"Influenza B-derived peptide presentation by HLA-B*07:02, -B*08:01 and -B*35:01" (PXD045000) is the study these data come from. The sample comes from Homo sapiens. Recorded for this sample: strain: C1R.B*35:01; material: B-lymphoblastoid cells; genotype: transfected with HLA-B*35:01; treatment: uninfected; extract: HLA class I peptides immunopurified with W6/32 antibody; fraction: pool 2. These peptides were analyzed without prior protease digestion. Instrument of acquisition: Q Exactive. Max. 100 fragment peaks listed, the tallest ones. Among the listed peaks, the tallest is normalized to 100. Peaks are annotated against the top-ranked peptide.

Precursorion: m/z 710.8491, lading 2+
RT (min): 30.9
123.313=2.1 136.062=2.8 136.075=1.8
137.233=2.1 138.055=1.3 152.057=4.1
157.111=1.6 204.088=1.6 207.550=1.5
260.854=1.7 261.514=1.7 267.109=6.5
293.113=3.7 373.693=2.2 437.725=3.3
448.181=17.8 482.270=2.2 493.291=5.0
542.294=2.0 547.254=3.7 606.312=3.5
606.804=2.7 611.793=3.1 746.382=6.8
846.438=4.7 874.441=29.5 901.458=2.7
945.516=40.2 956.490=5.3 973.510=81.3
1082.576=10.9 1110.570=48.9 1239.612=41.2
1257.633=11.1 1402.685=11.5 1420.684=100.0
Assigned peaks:
* 136.075 = immonium Y
* 267.109 = internal-HE
* 293.113 = y2-H2O
* 373.693 = b6^2
* 437.725 = b7^2
* 448.181 = y3
* 482.270 = b4
* 547.254 = y4
* 611.793 = b10-NH3^2
* 746.382 = b6
* 874.441 = b7
* 945.516 = a8
* 956.490 = b8-NH3
* 973.510 = b8
* 1082.576 = a9
* 1110.570 = b9
* 1239.612 = b10
* 1420.684 = prec
Call: RPVETYQVHEY, 99%
Elemental formula: C64H93N17O20
Theoretical neutral mass: 1419.6783 Da
Explained intensity: 86%
Bonds covered: 6 of 10
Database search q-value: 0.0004
Source protein: Serine/threonine-protein phosphatase 2A 55 kDa regulatory subunit B alpha isoform (PPP2R2A, P63151)
Taxon: Homo sapiens
Measured neutral mass: 1419.684 Da